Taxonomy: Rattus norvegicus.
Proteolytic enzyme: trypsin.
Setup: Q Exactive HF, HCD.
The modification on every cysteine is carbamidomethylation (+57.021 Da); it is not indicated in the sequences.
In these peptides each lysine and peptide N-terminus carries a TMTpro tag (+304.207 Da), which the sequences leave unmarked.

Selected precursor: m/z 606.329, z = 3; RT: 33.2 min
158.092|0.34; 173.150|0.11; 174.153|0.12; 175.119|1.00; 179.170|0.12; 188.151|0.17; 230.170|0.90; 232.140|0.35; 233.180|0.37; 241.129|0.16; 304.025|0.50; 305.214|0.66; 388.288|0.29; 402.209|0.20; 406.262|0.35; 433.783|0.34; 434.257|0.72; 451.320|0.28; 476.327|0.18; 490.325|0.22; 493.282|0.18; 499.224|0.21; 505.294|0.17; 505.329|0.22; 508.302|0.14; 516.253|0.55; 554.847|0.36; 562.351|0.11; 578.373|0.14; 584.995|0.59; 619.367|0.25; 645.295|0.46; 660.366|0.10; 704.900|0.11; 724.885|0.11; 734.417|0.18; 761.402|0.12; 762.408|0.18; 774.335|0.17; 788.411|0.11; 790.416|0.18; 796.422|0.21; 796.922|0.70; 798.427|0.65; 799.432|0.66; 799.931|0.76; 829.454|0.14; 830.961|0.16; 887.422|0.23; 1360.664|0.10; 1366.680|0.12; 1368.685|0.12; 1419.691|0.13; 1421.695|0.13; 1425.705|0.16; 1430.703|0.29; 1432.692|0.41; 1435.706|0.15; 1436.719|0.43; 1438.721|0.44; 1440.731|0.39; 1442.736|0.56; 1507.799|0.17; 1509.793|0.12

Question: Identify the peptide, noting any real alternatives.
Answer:
1. EKIEENGSM[Oxidation]R, probability 99%

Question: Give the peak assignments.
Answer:
| m/z | ion |
|---|---|
| 158.09 | y1-NH3 |
| 175.12 | y1 |
| 305.21 | cleaved tag |
| 402.21 | y4-CH4SO |
| 406.26 | a1 |
| 433.78 | b2²⁺ |
| 434.26 | b1 |
| 490.33 | b3²⁺ |
| 516.25 | y5-CH4SO |
| 554.85 | b4²⁺ |
| 585.00 | prec-CH4SO³⁺ |
| 619.37 | b5²⁺ |
| 645.30 | y6-CH4SO |
| 704.90 | b7²⁺ |
| 774.34 | y7-CH4SO |
| 887.42 | y8-CH4SO |

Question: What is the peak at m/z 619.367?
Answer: The ion at m/z 619.367 is b5²⁺, corresponding to the first 5 residues (EKIEE), charge 2+.

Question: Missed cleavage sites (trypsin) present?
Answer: It contains 1, located after K2.

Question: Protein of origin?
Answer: Major urinary protein (P02761), residues 49 to 58; number of other genes with the same peptide: 17.

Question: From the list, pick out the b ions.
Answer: b1, b2, b3, b4, b5 and b7.